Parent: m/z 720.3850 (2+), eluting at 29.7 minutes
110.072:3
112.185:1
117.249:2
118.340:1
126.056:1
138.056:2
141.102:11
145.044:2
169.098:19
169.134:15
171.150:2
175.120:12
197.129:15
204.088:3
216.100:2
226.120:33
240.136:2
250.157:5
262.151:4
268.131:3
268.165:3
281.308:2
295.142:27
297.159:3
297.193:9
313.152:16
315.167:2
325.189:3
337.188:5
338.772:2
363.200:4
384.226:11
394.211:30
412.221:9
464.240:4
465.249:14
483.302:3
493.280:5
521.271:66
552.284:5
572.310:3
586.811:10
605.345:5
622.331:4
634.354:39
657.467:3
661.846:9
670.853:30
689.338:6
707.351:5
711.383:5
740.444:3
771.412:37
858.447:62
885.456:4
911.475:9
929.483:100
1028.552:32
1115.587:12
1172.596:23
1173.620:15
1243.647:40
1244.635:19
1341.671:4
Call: VPAGSVASHLGTTSR (99%)
Calculated monoisotopic mass: 1438.7528 Da
Error: +1.8 ppm
Source protein: Tumor necrosis factor ligand superfamily member 8 (TNFSF8, P32971)
Residues whose order the peaks leave open: G11-T12
Assigned peaks: H immonium (110.072) | PA-28 internal (141.102) | PA internal (169.098) | a2 (169.134) | y1 (175.120) | b2 (197.129) | AGS internal (216.100) | PAG internal (226.120) | b3-18 (250.157) | y2 (262.151) | b3 (268.165) | a4 (297.193) | PAGS internal (313.152) | AGSV internal (315.167) | b4 (325.189) | y3 (363.200) | a5 (384.226) | b5-18 (394.211) | b5 (412.221) | y9^2+ (465.249) | b6-18 (493.280) | y5 (521.271) | y12^2+ (586.811) | y13^2+ (622.331) | y6 (634.354) | y14-18^2+ (661.846) | y14^2+ (670.853) | p-18^2+ (711.383) | y7 (771.412) | y8 (858.447) | y9-18 (911.475) | y9 (929.483) | y10 (1028.552) | y11 (1115.587) | y13 (1243.647)

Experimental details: The sample was sourced from Homo sapiens. For these spectra the fragmentation method was HCD.